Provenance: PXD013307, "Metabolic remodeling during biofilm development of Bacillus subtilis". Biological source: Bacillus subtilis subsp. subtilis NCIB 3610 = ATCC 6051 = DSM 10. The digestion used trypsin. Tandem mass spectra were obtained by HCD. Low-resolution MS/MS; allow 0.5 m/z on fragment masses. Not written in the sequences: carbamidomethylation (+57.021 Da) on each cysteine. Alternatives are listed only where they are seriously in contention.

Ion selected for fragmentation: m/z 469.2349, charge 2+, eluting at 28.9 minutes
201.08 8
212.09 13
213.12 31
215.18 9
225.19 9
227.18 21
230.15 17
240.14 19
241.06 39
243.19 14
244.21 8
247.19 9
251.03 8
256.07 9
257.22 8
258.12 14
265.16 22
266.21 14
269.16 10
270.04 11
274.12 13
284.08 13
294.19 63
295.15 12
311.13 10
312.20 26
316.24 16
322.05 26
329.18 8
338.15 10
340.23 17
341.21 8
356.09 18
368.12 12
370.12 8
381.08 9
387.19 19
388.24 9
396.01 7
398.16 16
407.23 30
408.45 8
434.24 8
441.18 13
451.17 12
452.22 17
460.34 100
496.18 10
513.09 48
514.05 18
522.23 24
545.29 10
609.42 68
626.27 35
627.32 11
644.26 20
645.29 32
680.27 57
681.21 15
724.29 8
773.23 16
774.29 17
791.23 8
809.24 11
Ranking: {"QEASDLFK": 0.99}
Mods: none; Chemical formula: C41H64N10O15; Share of listed intensity explained: 53%; Cleavages seen: 6 of 7; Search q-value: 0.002; From protein: Negative transcriptional regulator PadR (padR, P94443); Residues whose order the peaks leave open: F7-K8
Fragment assignments: 460.34 -> p-H2O++; 609.42 -> y5; 294.19 -> y2; 680.27 -> y6; 513.09 -> b5-H2O; 241.06 -> b2-NH3; 626.27 -> b6-H2O; 407.23 -> y3; 522.23 -> y4; 644.26 -> b6; 240.14 -> b2-H2O; 514.05 -> b5-H2O 13C; 230.15 -> a2; 774.29 -> b7-NH3; 398.16 -> b4-H2O; 681.21 -> y6 13C; 258.12 -> b2; 627.32 -> b6-H2O 13C; 809.24 -> y7; 311.13 -> b3-H2O; 329.18 -> b3